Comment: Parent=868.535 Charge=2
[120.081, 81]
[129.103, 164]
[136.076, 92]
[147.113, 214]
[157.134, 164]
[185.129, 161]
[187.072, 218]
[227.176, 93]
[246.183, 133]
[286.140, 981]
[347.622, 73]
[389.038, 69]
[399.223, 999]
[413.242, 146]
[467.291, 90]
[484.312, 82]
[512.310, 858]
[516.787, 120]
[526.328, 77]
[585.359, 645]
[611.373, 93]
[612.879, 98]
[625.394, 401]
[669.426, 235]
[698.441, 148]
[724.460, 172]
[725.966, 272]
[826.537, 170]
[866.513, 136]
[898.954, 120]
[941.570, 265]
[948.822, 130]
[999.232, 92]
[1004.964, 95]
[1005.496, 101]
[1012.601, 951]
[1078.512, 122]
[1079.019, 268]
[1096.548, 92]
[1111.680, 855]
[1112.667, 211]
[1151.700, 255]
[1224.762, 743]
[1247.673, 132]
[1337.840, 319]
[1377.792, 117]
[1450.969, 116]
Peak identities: 147.113 (y1 +K) | 246.183 (y2 +V) | 585.359 (y5 +PEL) | 698.441 (y6 +L) | 826.537 (y7 +K) | 941.570 (y8 +D) | 1012.601 (y9 +A) | 1111.680 (y10 +V) | 1224.762 (y11 +L) | 612.879 (y11^2) | 1337.840 (y12 +L) | 669.426 (y12^2) | 725.966 (y13^2 +L) | 187.072 (b2 +DA) | 286.140 (b3 +V) | 399.223 (b4 +L) | 512.310 (b5 +L) | 625.394 (b6 +L) | 724.460 (b7 +V) | 1151.700 (b11) | 1377.792 (b13 +PE) | 129.103 (y1-H2O) | 484.312 (a5) | 227.176 (internal LL)
Possible peptides:
1. DAVLLLVADKLPELVK, 99%
PTMs: none
Formula: C81H142N18O23
Explained intensity: 77%
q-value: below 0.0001
Protein match: Band 7 protein (Celly_1033, F0REQ7)
Protein's organism: Cellulophaga lytica
Measured neutral mass: 1735.055 Da
Order not shown by the fragments: D1-A2, P12-E13

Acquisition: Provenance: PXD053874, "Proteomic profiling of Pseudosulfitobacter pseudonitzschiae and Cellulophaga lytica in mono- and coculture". The study's record names Cellulophaga lytica and Pseudosulfitobacter pseudonitzschiae. Experimental condition: material: cells from agar colonies; medium: RMAR agar (1.2% agar). Enzyme used for proteolysis: trypsin. The spectra come from Orbitrap Exploris 480, and fragmentation was by HCD.